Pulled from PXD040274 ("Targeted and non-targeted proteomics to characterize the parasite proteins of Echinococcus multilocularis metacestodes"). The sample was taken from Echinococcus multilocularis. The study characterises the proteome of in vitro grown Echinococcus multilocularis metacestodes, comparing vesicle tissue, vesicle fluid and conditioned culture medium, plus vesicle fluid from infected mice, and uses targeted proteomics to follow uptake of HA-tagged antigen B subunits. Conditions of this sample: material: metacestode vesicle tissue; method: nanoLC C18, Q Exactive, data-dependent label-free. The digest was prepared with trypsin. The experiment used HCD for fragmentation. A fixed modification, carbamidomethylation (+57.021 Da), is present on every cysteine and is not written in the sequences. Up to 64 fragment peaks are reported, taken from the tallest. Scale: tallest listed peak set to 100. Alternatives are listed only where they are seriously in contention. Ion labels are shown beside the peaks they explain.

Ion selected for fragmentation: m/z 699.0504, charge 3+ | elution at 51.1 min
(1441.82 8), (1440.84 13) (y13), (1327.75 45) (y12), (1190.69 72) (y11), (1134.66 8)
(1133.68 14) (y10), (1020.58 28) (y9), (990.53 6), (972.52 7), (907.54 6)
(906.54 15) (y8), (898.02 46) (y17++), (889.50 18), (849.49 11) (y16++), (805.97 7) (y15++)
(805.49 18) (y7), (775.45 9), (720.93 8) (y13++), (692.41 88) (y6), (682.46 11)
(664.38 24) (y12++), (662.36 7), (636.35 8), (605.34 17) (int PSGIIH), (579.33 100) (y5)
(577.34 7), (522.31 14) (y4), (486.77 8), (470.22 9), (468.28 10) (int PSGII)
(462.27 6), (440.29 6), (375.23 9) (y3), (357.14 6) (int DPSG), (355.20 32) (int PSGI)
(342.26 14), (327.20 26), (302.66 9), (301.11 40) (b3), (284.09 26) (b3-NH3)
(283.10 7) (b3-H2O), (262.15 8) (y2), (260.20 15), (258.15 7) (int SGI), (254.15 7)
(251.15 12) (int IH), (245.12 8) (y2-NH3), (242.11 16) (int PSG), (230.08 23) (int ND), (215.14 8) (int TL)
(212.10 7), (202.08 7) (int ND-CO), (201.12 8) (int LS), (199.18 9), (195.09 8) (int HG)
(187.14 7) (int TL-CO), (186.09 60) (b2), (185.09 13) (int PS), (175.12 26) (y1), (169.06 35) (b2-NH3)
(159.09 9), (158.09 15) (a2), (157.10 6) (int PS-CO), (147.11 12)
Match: ANDPSGIIHGLNTLIGFLSR - confident, 99%
Chemical formula: C93H151N27O28; Error: +3.4 ppm; Matched intensity: 80%; Backbone bonds with an ion: 17 of 19; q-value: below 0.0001; Source protein: Kinase (EmuJ_001116050, A0A068YMK6)